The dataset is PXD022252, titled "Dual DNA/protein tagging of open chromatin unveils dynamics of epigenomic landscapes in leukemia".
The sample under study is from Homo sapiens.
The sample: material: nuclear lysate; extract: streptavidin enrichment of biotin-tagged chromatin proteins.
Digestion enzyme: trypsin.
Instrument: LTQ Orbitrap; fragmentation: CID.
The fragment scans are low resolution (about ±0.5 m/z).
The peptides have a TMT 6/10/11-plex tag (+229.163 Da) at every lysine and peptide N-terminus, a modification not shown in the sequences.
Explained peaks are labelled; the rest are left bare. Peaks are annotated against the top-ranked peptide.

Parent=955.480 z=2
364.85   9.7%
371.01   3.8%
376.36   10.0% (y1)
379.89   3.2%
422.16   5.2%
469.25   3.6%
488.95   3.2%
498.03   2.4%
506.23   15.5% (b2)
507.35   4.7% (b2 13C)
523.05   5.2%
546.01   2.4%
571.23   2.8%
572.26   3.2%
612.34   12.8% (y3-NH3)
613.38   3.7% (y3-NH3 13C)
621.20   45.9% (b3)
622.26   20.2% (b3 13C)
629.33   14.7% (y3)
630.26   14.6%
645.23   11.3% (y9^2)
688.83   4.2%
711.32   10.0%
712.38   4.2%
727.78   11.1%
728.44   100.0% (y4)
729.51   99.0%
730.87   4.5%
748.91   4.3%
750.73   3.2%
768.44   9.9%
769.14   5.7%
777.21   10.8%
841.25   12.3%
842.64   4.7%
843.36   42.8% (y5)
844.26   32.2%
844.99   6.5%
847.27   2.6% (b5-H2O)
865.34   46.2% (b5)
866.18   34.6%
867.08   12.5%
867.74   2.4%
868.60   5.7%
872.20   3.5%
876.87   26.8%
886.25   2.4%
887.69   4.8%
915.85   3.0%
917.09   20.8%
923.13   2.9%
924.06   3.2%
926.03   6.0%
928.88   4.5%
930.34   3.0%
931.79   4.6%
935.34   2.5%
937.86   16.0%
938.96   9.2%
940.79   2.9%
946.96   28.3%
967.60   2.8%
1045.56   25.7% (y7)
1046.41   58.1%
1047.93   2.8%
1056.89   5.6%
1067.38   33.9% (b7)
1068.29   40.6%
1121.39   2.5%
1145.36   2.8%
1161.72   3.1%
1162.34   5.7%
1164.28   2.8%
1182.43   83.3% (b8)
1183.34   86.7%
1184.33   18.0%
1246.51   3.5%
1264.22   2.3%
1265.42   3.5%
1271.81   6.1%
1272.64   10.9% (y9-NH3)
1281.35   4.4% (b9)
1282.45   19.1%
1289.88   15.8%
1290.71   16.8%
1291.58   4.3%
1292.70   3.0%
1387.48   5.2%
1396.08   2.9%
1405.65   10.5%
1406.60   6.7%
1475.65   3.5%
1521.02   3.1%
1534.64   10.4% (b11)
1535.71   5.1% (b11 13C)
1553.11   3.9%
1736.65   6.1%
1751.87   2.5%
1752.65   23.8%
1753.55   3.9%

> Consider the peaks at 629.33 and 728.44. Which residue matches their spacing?
Gap 99.11: valine (V), residue mass 99.07.

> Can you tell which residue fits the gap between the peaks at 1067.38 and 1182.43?
Delta = 115.05; match: aspartate (D) (residue mass 115.03).

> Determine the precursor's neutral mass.
It comes to 1908.945 Da, via (m/z − 1.00728) × 2.

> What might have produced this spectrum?
FEDEDSDDVPRK
Estimated confidence: 0.99